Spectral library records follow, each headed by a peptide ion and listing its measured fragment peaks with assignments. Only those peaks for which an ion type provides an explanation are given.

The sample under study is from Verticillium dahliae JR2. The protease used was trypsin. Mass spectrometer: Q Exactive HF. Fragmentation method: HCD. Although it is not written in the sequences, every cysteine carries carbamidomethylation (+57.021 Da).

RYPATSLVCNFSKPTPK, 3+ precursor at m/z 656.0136
{1177.5865, 11} "y10"
{1162.5609, 12} "b10"
{1078.5369, 58} "y9"
{1061.5039, 24} "y9-17"
{918.5037, 39} "y8"
{901.4790, 6} "y8-17"
{888.4930, 66} "b8"
{860.5010, 25} "a8"
{804.4614, 23} "y7"
{789.4252, 100} "b7"
{761.4305, 39} "a7"
{676.3416, 94} "b6"
{658.3231, 50} "b6-18"
{589.3075, 16} "b5"
{571.2927, 12} "b5-18"
{570.3592, 11} "y5"
{539.7718, 20} "y9(2+)"
{488.2596, 11} "b4"
{444.7474, 10} "b8(2+)"
{442.2676, 35} "y4"
{424.2568, 31} "y4-18"
{422.1476, 13} "int(CNF)"
{386.2093, 12} "b7-18(2+)"
{329.6700, 27} "b6-18(2+)"
{320.1716, 12} "b2"
{275.0802, 19} "int(CN)"
{244.1660, 61} "y2"
{226.1543, 16} "y2-18"
{216.1338, 10} "int(SK)"
{147.1126, 11} "y1"
ID confidence: confident, 99%